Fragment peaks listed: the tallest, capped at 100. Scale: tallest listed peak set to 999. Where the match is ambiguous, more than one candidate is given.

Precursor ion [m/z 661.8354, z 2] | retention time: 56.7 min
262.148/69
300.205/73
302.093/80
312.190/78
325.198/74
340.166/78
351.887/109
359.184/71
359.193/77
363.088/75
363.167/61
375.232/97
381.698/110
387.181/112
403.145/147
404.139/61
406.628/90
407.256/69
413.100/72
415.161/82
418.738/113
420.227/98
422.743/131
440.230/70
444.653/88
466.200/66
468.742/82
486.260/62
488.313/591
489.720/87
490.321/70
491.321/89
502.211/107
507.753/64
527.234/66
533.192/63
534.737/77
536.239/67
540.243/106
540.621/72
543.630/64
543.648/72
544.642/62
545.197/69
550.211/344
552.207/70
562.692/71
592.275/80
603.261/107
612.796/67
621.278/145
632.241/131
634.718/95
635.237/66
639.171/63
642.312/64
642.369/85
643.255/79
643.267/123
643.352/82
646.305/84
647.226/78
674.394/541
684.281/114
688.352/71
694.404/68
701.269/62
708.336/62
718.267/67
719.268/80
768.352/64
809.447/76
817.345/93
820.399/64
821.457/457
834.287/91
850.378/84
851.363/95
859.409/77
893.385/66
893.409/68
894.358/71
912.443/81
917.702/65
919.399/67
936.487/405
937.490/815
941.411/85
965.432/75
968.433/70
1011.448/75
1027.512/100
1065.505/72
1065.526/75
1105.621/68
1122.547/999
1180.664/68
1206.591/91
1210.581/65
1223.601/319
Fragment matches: y2 +SR at 262.148; y3 +L at 375.232; y4 +I at 488.313; y5 +W at 674.394; y6 +F at 821.457; y7 +D at 936.487; y7++ at 468.742; y8 +E at 1065.526; y9 +G at 1122.547; y10 +T at 1223.601; b4 at 387.181; b5 +D at 502.211; b7-H2O at 817.345; GED internal at 302.093
Best hit: VTGEDFWILSR [0.99]
Modified residues: none | Elemental formula: C61H91N15O18 | Calculated mass: 1321.6667 Da | Precursor mass error: -7.9 ppm | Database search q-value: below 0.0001

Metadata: Sample conditions: organism: Macaca fascicularis; material: sperm. The peptides result from digestion with trypsin. Run on timsTOF Pro.